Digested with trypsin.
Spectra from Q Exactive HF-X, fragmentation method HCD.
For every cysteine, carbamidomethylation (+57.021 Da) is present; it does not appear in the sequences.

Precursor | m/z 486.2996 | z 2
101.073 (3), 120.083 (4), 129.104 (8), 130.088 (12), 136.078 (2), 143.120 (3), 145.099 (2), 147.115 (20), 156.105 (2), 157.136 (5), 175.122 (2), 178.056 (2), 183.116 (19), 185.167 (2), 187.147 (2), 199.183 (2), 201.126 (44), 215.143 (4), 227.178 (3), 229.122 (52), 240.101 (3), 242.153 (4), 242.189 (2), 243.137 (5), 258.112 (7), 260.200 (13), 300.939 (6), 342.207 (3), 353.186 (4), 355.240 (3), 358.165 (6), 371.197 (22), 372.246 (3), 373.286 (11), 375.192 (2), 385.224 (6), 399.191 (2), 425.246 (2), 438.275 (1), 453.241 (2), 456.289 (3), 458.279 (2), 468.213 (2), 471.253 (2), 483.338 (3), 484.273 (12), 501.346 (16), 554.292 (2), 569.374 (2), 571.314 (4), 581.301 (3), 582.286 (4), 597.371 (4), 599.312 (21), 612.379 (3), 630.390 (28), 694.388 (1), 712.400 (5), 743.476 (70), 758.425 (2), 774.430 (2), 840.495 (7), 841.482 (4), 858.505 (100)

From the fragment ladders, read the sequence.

Neutral precursor mass: 970.585 Da, from m/z 486.2996 at charge 2+.

y series (read from the C-terminus; start 19.018, water plus a proton):
y1 147.115: +128.097 = K
y2 260.200: +113.085 = L/I
y3 373.286: +113.086 = L/I
y4 501.346: +128.060 = Q
y5 630.390: +129.044 = E
y6 743.476: +113.086 = L/I
y7 858.505: +115.029 = D
The gap from the last y ion to the whole peptide (MH+) is 113.09, which corresponds to L/I

b ions, from the N-terminus, starting at a proton (1.007):
b2 229.122: +228.115 = a gap that could be D + L/I, or E + V
b3 342.207: +113.085 = L/I
b4 471.253: +129.046 = E
b5 599.312: +128.059 = Q
b6 712.400: +113.088 = L/I
Beyond the last b ion, up to the whole peptide (MH+, less water): 241.18 = a gap that could be K + L/I

With a calculated mass of 970.570 Da, IDLEQLIK is the matched peptide. Caveat: nothing in these steps tells L from I.

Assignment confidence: confident
Peak annotations:
147.115: y1
260.200: y2
373.286: y3
501.346: y4
630.390: y5
743.476: y6
372.246: y6++
858.505: y7
229.122: b2
342.207: b3
471.253: b4
599.312: b5
712.400: b6
129.104: y1-H2O
130.088: y1-NH3
242.189: y2-H2O
483.338: y4-H2O
612.379: y5-H2O
840.495: y7-H2O
841.482: y7-NH3
453.241: b4-H2O
581.301: b5-H2O
582.286: b5-NH3
694.388: b6-H2O
201.126: a2
571.314: a5
199.183: internal LI-CO
215.143: internal LE-CO
227.178: internal LI
240.101: internal EQ-H2O
242.153: internal QL
243.137: internal LE
258.112: internal EQ
353.186: internal LEQ-H2O
355.240: internal QLI
358.165: internal DLE
371.197: internal LEQ
101.073: imm Q